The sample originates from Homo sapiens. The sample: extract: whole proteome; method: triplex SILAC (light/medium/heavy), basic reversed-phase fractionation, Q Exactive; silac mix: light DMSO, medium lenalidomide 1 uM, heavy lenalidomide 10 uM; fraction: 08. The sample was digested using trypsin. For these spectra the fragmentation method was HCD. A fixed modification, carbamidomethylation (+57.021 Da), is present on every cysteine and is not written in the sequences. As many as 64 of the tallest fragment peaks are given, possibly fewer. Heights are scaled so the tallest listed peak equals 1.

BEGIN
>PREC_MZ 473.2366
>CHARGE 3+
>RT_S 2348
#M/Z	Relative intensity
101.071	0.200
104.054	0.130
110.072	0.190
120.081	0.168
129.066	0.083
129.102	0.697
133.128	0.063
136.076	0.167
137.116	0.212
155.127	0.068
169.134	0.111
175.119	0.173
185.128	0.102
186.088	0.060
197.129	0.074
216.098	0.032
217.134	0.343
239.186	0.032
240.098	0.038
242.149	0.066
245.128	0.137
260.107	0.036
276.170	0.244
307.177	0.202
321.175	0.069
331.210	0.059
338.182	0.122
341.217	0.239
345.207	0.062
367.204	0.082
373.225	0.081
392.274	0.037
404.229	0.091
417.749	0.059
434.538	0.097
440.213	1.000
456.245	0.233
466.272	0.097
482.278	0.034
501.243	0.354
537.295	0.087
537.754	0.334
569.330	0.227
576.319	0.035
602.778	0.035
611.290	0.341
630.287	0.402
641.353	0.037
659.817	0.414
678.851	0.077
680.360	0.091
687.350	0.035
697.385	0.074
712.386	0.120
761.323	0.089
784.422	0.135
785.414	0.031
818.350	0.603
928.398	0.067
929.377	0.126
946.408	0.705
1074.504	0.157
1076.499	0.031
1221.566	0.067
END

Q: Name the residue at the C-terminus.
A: Arginine, written R.

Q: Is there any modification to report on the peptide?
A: None.

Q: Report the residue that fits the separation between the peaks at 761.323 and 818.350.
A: gap=57.027; residue=glycine (G); residue mass=57.021

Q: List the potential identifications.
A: {"VPFKQGMEYYR": 0.99}

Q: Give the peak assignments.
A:
175.119 y1
338.182 y2
501.243 y3
630.287 y4
761.323 y5
818.350 y6
946.408 y7
1074.504 y8
537.754 y8(2+)
1221.566 y9
611.290 y9(2+)
659.817 y10(2+)
440.213 y10(3+)
197.129 b2
928.398 y7-18
929.377 y7-17
602.778 y9-17(2+)
169.134 a2
186.088 internal QG
217.134 internal PF-28
245.128 internal PF
276.170 internal FK
373.225 internal PFK
404.229 internal FKQ
101.071 imm Q
104.054 imm M
120.081 imm F
136.076 imm Y